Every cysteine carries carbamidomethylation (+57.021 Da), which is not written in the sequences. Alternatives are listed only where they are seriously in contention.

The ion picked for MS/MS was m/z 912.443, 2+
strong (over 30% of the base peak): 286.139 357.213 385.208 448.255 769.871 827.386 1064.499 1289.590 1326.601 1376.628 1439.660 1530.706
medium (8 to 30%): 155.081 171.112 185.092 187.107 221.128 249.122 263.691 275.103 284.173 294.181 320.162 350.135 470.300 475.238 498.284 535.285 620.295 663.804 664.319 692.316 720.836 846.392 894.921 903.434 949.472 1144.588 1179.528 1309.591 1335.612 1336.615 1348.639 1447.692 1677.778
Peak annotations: y2 at 294.181, y4 at 448.255, y5 at 535.285, y6 at 664.319, y8 at 949.472, y8^2 at 475.238, y9 at 1064.499, y10 at 1179.528, y11 at 1326.601, y11^2 at 663.804, y12 at 1439.660, y13^2 at 769.871, y14^2 at 827.386, b2 at 171.112, b3 at 286.139, b4 at 385.208, b5 at 498.284, b11 at 1289.590, b12 at 1376.628, b14 at 1530.706, b15 at 1677.778, a4 at 357.213, a5 at 470.300, a12 at 1348.639, parent-H2O^2 at 903.434, PG internal at 155.081, SP internal at 185.092
Possible identities:
#1 GIDVIFDDREESPGFK [99%]
Mods: none
Elemental formula: C81H122N20O28
Theoretical neutral mass: 1822.8737 Da
Share of listed intensity explained: 80%
Source protein: Proline--tRNA ligase (proS, O66690)
Precursor neutral mass: 1822.871 Da
Order not fixed by the main ion series: G1-I2, R9-E10, P13-G14

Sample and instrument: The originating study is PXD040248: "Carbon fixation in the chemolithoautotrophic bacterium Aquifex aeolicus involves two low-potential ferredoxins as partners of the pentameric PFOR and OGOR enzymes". Sample source (organism): Aquifex aeolicus. Sample details: strain: VF5; material: cells; medium: SME mineral medium with thiosulfate under H2/CO2; time: late exponential phase; extract: total protein extract (5% SDS), S-Trap digestion. The proteins underwent trypsin digestion. Mass spectrometer Q Exactive, fragmentation HCD.